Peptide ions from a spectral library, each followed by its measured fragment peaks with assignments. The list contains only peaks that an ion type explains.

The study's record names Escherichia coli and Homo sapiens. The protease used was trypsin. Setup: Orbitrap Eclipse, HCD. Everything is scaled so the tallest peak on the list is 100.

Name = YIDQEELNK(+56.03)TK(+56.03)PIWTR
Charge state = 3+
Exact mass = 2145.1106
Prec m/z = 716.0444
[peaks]
136.08(22.2)(imm(Y)) 159.09(4.1)(imm(W)) 175.12(8.5)(y1) 183.15(6.5)(PI-CO internal)
211.14(3.2)(PI internal) 244.09(5.1)(DQ internal) 249.16(28.6)(a2) 276.17(6.7)(y2)
277.15(7.5)(b2) 286.18(3.1)(K(+56.03)T internal) 299.17(4.2)(NK(+56.03) internal) 336.69(7.6)(y5++)
373.14(5.0)(DQE internal) 392.18(3.3)(b3) 428.76(5.2)(y6++) 445.22(3.1)(y3-NH3)
462.25(15.5)(y3) 502.18(5.1)(DQEE internal) 575.33(4.0)(y4) 649.28(3.1)(b5)
655.36(3.2)(y5-NH3) 672.38(100.0)(y5) 778.33(5.8)(b6) 856.50(22.4)(y6)
891.41(3.8)(b7) 957.55(25.6)(y7) 1005.45(3.4)(b8) 1141.67(4.1)(y8)
1189.57(4.9)(b9) 1255.71(4.4)(y9) 1272.61(4.2)(b10-H2O)
Certainty: 0.90

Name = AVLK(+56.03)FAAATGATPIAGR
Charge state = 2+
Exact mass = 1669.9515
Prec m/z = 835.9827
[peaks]
120.08(13.6)(imm(F)) 143.12(12.1)(a2) 171.11(19.3)(b2) 175.12(24.2)(y1)
191.12(9.9)(FA-CO internal) 219.11(11.2)(FA internal) 232.14(11.6)(y2) 284.20(13.5)(b3)
290.15(18.6)(FAA internal) 298.21(34.8)(LK(+56.03) internal) 303.18(10.6)(y3) 361.19(11.6)(FAAA internal)
397.28(10.7)(VLK(+56.03) internal) 403.23(18.2)(K(+56.03)FA internal) 468.32(26.3)(b4) 513.31(38.7)(y5)
516.32(9.8)(LK(+56.03)FA internal) 614.36(14.3)(y6) 685.40(9.5)(y7) 686.42(10.2)(b6)
742.42(56.9)(y8) 843.47(63.3)(y9) 914.50(63.6)(y10) 985.54(64.8)(y11)
1056.58(88.7)(y12) 1203.65(100.0)(y13) 1387.76(10.7)(y14)
Certainty: 0.90

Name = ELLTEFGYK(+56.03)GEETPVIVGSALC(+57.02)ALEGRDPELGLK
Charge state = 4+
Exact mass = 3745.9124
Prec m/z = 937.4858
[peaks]
120.08(15.0)(imm(F)) 129.10(8.0)(y1-H2O) 136.08(12.8)(imm(Y)) 169.13(27.1)(PV-CO internal)
187.07(11.1)(GE internal) 197.13(48.4)(PV internal) 215.14(32.7)(a2) 243.13(26.1)(b2)
310.21(31.1)(PVI internal) 316.11(8.0)(GEE internal) 317.22(13.5)(y3) 356.22(11.7)(b3)
371.19(10.9)(K(+56.03)GE internal) 405.21(11.8)(GYK(+56.03) internal) 417.16(8.6)(GEET internal) 430.30(15.3)(y4)
439.25(13.0)(b4-H2O) 457.26(10.0)(b4) 568.30(11.3)(b5-H2O) 586.31(10.9)(b5)
656.40(63.4)(y6) 715.37(9.6)(b6-H2O) 732.07(12.1)(y21+++) 733.37(8.1)(b6)
772.39(9.4)(b7-H2O) 785.91(7.8)(y14++) 786.42(9.3)(y14++ isotope) 864.95(10.5)(y16++)
893.46(74.7)(y17++) 893.96(100.0)(y17++ isotope) 935.46(11.3)(b8-H2O) 942.99(57.3)(y18++)
943.50(82.0)(y18++ isotope) 953.46(9.7)(b8) 984.54(11.3)(y9) 999.54(50.4)(y19++)
1049.07(13.8)(y20++) 1089.08(7.9)(y21-NH3++) 1097.60(86.7)(y21++) 1113.58(10.4)(y10)
1119.57(11.8)(b9-H2O) 1137.58(11.3)(b9) 1148.12(9.0)(y22++) 1148.62(22.6)(y22++ isotope)
1226.67(17.8)(y11) 1305.67(17.7)(y25++) 1457.74(9.7)(y13) 1536.72(7.7)(b13-NH3)
1553.74(11.4)(b13)
Certainty: 0.90